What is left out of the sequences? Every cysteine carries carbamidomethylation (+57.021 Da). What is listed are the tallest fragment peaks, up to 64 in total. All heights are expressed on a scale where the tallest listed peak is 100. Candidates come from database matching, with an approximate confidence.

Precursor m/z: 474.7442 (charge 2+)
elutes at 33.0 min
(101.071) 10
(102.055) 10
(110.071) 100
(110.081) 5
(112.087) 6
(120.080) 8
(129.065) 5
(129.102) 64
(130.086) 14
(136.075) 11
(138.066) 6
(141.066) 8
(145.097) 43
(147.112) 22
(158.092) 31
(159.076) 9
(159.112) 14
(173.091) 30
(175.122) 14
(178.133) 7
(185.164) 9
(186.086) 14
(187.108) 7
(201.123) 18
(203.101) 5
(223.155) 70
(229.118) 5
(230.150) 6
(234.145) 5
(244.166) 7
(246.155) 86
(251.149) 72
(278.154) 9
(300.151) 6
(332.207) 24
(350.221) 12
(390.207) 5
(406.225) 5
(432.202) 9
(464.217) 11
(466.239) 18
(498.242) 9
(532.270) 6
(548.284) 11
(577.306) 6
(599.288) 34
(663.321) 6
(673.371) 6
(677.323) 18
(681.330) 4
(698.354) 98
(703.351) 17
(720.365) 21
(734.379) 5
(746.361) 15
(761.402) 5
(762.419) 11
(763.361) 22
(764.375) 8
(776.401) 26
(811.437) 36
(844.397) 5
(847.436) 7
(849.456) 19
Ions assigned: y1 147.112, y5 548.284, y6 677.323, y7 776.401, y8 847.436, b2 173.091, y1-H2O 129.102, y1-NH3 130.086, a2 145.097, a3 244.166, p-NH3 2+ 466.239, imm(E) 102.055
Proposed sequence: TAVECGALK
Confidence: 0.99
Mods: only the fixed ones
Formula: C39H69N11O14S
Intensity explained: 22%
Bond coverage: 5 of 8
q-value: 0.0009
Observed mass: 947.474 Da

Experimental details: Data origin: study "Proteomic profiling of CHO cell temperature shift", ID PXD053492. Sample source (organism): Cricetulus griseus. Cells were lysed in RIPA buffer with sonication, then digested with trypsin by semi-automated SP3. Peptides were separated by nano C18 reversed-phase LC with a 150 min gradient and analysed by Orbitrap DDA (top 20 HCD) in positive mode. Protease: trypsin. The peptide ions were fragmented by HCD; the mass spectrometer was Orbitrap Eclipse.